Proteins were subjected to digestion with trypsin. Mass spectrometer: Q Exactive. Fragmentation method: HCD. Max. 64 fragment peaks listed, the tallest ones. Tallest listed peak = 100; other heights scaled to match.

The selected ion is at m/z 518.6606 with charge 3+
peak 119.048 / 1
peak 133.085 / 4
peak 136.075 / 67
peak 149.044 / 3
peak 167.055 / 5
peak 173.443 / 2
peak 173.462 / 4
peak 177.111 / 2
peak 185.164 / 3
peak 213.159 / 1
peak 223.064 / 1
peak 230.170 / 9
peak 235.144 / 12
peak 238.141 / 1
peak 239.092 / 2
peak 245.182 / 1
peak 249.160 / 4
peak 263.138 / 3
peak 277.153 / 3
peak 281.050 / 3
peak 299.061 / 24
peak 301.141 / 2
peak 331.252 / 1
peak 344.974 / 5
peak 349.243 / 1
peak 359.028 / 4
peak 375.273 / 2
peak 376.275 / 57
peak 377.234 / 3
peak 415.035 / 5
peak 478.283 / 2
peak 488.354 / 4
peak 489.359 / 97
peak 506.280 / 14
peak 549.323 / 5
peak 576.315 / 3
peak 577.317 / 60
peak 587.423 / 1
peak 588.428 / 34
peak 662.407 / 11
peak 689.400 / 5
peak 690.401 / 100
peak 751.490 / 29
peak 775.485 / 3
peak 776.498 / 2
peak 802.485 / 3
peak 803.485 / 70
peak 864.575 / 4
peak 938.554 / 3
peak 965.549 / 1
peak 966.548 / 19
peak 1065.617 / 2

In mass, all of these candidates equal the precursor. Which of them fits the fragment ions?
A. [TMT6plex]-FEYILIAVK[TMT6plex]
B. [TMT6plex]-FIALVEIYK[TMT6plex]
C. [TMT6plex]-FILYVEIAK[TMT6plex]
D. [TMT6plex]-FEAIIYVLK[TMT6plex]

D - [TMT6plex]-FEAIIYVLK[TMT6plex].

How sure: 99%
Peak identities: 136.075 is immonium Y; 185.164 is VL-CO internal; 213.159 is VL internal; 230.170 is tag ion; 235.144 is YV-CO internal; 245.182 is y2++; 249.160 is IY-CO internal; 263.138 is YV internal; 277.153 is IY internal; 349.243 is a1+; 376.275 is y1+; 377.234 is b1+; 478.283 is a2+; 489.359 is y2+; 506.280 is b2+; 549.323 is a3+; 577.317 is b3+; 588.428 is y3+; 662.407 is a4+; 690.401 is b4+; 751.490 is y4+; 775.485 is a5+; 803.485 is b5+; 864.575 is y5+; 938.554 is a6+; 966.548 is b6+; 1065.617 is b7+